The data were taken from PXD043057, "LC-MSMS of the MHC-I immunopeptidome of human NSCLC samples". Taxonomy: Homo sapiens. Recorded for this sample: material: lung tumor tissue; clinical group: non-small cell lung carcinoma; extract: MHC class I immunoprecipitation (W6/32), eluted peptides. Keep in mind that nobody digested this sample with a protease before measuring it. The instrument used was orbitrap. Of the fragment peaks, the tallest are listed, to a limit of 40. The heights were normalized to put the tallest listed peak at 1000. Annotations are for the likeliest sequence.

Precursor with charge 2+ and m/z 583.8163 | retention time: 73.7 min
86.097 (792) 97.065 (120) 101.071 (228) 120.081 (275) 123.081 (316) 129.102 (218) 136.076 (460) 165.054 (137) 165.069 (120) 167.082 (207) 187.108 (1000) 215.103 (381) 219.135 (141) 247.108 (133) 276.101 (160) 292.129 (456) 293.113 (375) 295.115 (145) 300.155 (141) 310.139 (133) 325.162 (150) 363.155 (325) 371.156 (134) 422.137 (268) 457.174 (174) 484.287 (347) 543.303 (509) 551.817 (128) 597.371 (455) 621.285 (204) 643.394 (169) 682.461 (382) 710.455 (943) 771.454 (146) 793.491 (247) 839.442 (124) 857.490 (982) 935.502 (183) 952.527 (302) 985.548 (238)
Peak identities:
a2: 187.108
b7: 857.490
b6: 710.455
imm. L/I: 86.097
imm. Y: 136.076
y2-H2O: 292.129
b5: 597.371
a6: 682.461
b2: 215.103
y2-NH3: 293.113
b4: 484.287
y7: 952.527
b7-CH4SO: 793.491
b8: 985.548
imm. Q: 101.071
y7-NH3: 935.502
y3: 457.174
int(M[+15.9949]Q): 276.101
y2: 310.139
precursor-CH4SO++: 551.817
y6: 839.442
Candidate: DVIRLIM[+15.9949]QY
Match probability: 0.99
Molecular formula: C52H87N13O15S | Precursor error: +1.3 ppm | Share of listed intensity explained: 69% | Bonds covered: 7 of 8 | Residues whose order the peaks leave open: D1-V2